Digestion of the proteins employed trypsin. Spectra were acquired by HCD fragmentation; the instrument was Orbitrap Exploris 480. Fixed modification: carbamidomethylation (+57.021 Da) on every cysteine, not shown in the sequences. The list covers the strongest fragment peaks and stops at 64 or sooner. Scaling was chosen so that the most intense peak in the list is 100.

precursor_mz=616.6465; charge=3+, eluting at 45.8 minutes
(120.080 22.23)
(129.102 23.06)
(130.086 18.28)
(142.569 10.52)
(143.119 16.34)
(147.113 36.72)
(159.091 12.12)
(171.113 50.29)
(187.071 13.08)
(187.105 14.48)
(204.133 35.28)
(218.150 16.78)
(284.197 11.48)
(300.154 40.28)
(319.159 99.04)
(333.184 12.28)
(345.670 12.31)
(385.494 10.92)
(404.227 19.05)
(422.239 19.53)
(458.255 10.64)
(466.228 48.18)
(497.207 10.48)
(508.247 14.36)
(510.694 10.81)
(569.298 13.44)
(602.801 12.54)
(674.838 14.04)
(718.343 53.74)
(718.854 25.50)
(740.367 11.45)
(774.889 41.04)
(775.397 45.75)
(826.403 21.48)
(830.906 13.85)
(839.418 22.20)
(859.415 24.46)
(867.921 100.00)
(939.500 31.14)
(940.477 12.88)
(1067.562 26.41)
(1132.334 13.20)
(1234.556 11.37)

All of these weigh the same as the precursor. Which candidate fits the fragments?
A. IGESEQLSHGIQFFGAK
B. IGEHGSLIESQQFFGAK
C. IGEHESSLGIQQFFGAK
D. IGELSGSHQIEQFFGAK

Option: D; peptide: IGELSGSHQIEQFFGAK. How many b and y ions does each candidate match? 9 for A, 10 for B, 9 for C and 15 for D.

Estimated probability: 99%
What each peak is: 120.080 [imm F]; 129.102 [y1-H2O+]; 130.086 [y1-NH3+]; 143.119 [a2+]; 147.113 [y1+]; 171.113 [b2+]; 187.071 [internal GE]; 218.150 [y2+]; 300.154 [b3+]; 404.227 [y4-H2O+]; 422.239 [y4+]; 508.247 [internal HQIE]; 569.298 [y5+]; 602.801 [y10++]; 674.838 [y12++]; 718.343 [y13++]; 774.889 [y14++]; 775.397 [y14++ iso1]; 826.403 [y7+]; 830.906 [y15-NH3++]; 839.418 [y15++]; 859.415 [y16-NH3++]; 867.921 [y16++]; 939.500 [y8+]; 1067.562 [y9+]